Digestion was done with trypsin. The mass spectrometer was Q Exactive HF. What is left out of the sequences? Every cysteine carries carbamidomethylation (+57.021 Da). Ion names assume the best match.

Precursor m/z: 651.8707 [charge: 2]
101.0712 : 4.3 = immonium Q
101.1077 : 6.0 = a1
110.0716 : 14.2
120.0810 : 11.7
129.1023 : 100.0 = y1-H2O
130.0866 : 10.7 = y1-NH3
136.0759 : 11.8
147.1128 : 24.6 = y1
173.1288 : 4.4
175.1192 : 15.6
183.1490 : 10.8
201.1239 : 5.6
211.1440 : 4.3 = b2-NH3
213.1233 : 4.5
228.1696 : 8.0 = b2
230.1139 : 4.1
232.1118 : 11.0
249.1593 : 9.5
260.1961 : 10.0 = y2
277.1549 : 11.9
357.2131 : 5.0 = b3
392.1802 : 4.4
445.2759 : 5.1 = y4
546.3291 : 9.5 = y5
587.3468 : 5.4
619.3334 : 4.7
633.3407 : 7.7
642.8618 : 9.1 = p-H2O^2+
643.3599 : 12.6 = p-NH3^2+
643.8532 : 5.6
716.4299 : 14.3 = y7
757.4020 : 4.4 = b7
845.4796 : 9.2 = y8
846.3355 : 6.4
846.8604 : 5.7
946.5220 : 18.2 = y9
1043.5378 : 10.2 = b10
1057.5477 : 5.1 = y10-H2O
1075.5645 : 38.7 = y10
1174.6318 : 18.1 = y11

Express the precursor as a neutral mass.
By the relation M = (m/z − 1.00728) × 2, M is 1301.727 Da.

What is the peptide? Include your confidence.
KVETEGLTGQIK (90%)